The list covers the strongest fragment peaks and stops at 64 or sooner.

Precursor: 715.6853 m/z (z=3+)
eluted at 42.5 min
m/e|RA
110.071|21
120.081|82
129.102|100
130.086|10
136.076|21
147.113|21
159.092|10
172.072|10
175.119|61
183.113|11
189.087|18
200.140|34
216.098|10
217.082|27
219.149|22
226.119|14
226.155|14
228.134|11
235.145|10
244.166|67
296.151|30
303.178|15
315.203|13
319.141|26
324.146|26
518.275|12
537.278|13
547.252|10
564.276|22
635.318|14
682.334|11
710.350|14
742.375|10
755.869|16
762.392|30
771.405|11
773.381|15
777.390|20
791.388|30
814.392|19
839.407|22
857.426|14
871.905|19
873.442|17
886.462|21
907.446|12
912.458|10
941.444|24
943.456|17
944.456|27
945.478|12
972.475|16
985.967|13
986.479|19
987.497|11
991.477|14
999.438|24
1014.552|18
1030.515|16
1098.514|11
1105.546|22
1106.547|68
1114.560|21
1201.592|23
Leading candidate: FVRDMIREVC[+57.0215]GFAPYER - 99%
Modified residues: carbamidomethylation on C10; Molecular formula: C95H145N27O26S2; Bond coverage: 10 of 16; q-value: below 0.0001; From protein: Large ribosomal subunit protein eL36 (RPL36, Q9Y3U8); Protein positions: 39-55; Protein's organism: Homo sapiens; Measured neutral mass: 2144.034 Da
Explained peaks: 120.081 = imm. F, 175.119 = y1, 791.388 = b13^2, 762.392 = b6, 941.444 = y15-NH3^2, 999.438 = y8, 219.149 = a2, 564.276 = y4, 839.407 = y7, 136.076 = imm. Y, 814.392 = y13^2, 871.905 = y14^2, 755.869 = b12^2, 1030.515 = b8-NH3, 635.318 = y5, 985.967 = b16^2, 518.275 = b4, 682.334 = b11^2, 1098.514 = y9, 547.252 = y4-NH3

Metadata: Organism of origin: Homo sapiens. Sample details: strain: HEK293T; material: cells; genotype: control vector; treatment: control (empty vector); extract: anti-Flag immunoprecipitation. Digestion enzyme: trypsin. Instrument and fragmentation method: Orbitrap Fusion Lumos, HCD.